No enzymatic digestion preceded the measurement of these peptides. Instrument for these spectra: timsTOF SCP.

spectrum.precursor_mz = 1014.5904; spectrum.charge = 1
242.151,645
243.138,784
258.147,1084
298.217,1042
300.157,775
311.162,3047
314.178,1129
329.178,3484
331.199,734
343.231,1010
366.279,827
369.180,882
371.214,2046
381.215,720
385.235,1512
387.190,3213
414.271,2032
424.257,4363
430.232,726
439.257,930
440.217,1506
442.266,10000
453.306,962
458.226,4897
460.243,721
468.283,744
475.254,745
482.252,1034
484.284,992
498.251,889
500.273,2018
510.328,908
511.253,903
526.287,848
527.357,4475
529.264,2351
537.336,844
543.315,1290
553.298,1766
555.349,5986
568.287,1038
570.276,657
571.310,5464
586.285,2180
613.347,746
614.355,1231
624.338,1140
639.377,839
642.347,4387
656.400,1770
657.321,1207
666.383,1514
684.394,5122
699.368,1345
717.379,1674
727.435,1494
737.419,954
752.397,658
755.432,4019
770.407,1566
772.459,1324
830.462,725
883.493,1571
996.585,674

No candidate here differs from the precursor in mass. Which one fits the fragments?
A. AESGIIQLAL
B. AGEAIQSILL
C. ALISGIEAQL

C: ALISGIEAQL. Ion types: b and y; matched: 4 for A, 4 for B and 10 for C.

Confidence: 0.99
Fragment assignments:
mz,ion
242.15,y2-H2O
258.15,internal ISG
298.22,b3
300.16,internal GIE
331.20,y3
387.19,internal SGIE
414.27,a5
424.26,b5-H2O
442.27,b5
460.24,y4
527.36,a6
537.34,b6-H2O
555.35,b6
656.40,a7
666.38,b7-H2O
684.39,b7
699.37,y7-H2O
717.38,y7
727.44,a8
737.42,b8-H2O
755.43,b8
830.46,y8
883.49,b9
996.59,p-H2O